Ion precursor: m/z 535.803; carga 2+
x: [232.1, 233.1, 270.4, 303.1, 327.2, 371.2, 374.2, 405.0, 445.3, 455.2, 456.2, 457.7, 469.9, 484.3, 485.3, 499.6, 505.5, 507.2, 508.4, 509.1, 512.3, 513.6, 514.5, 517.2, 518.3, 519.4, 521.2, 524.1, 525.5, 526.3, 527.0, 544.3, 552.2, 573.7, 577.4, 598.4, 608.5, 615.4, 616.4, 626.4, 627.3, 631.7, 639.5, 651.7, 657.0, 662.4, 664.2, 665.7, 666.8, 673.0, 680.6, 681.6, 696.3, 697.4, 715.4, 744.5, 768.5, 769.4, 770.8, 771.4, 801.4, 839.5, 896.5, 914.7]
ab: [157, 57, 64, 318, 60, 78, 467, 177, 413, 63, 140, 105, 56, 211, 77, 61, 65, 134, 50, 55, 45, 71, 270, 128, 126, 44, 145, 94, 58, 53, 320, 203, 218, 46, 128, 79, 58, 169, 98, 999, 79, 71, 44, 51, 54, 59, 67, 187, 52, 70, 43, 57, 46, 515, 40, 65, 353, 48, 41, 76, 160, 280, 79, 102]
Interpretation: [Carbamyl]-LLGEAVAAAGR
How sure: 90%
Close rivals: none in contention
Calculated mass: 1069.5880 Da
Explained intensity: 56%
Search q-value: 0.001
Measured neutral mass: 1069.591 Da
Order taken from the database: G10-R11
Ion assignments: 626.4 is b6, 697.4 is b7, 374.2 is y4, 445.3 is y5, 768.5 is b8, 527.0 is prec-H2O++, 303.1 is y3, 839.5 is b9, 544.3 is y6, 615.4 is y7, 801.4 is y9, 232.1 is y2, 456.2 is b4, 457.7 is y10++, 914.7 is y10, 627.3 is b6 isotope, 744.5 is y8, 327.2 is b3, 769.4 is b8 isotope

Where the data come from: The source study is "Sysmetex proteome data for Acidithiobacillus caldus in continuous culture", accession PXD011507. The sample derives from Acidithiobacillus caldus. The sample: strain: DSM 8584; genome: GCF_000175575.2; setting: axenic continuous culture, 38 °C; medium: Mackintosh basal salt medium with 5 mM potassium tetrathionate, pH 2.0. Proteins were subjected to digestion with trypsin. Measured on LTQ Orbitrap Elite (CID). The fragment scans are low resolution (about ±0.5 m/z).